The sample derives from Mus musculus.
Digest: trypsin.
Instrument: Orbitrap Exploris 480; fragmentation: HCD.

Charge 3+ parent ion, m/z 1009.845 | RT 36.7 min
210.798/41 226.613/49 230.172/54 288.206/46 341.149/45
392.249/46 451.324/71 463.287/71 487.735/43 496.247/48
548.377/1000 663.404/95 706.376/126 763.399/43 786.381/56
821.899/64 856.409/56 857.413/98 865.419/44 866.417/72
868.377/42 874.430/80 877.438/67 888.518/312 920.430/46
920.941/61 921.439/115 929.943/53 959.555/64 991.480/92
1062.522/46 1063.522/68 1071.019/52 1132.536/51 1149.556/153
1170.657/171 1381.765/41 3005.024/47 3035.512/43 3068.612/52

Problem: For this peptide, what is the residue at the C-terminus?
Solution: Lysine [K].

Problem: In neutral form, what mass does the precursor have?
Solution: In daltons, 3026.513, from (m/z − 1.00728) × 3.

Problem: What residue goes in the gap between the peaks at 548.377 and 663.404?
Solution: The gap equals 115.027 and corresponds to aspartate (D), which has a residue mass of 115.027.

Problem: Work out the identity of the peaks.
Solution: 451.324 y1 +K(tmtpro), 548.377 y2 +P, 663.404 y3 +D, 888.518 y5 +PQ, 959.555 y6 +A, 1170.657 y8 +PN, 392.249 b1 +(tmtpro)-S, 463.287 b2 +A, 706.376 b4 +QD, 763.399 b5 +G, 877.438 b6 +N, 991.480 b7 +N, 1062.522 b8 +A, 1149.556 b9 +S, 786.381 b13++, 821.899 b14++ +A, 865.419 b15++ +S, 1132.536 b9-NH3, 856.409 b15-H2O++, 920.430 b16-H2O++, 341.149 int. PQD

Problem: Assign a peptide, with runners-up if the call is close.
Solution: (tmtpro)-SAQDGNNASPSHTASQPNAPQDPK(tmtpro)
Chance of being right: 0.99
Other candidates: none

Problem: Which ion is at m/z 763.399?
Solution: m/z 763.399 is labelled b5, which refers to the first 5 residues (SAQDG), charge 1+.

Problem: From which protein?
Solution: E3 ubiquitin-protein ligase DZIP3 (Dzip3, Q7TPV2), residues 1097 to 1120.

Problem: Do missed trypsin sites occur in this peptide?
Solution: The peptide contains none.

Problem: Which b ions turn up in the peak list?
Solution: b1, b2, b4, b5, b6, b7, b8, b9, b13, b14 and b15.